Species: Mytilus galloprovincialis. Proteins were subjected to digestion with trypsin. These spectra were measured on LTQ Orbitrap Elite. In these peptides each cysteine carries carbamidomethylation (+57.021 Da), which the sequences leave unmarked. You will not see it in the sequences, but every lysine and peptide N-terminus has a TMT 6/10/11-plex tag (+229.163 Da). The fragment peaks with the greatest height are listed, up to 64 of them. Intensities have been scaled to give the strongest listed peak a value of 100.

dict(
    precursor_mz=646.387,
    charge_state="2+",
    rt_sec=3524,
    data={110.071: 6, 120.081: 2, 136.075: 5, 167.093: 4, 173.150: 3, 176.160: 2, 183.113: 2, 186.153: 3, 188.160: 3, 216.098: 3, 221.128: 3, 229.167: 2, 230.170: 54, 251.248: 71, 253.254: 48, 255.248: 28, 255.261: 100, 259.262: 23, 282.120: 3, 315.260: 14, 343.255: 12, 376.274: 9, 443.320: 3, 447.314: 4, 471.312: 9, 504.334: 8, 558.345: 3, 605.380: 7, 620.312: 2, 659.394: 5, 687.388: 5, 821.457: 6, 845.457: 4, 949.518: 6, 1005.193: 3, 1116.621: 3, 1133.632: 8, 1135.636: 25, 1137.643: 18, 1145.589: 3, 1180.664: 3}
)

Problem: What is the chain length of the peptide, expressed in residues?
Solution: Its length is 8 residues.

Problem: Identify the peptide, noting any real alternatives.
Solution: IQSETGAK (99%)

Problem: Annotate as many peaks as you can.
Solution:
m/z 230.170: cleaved tag
m/z 315.260: a1
m/z 343.255: b1
m/z 376.274: y1
m/z 471.312: b2
m/z 504.334: y3
m/z 605.380: y4
m/z 821.457: y6
m/z 949.518: y7
m/z 687.388: b4
m/z 659.394: a4
m/z 447.314: y2
m/z 845.457: b6
m/z 558.345: b3
m/z 443.320: a2

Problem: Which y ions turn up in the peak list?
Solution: y1, y2, y3, y4, y6 and y7.

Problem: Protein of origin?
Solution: Far upstream element-binding protein (MGAL_10B027877, A0A8B6FWW3), residues 326 to 333.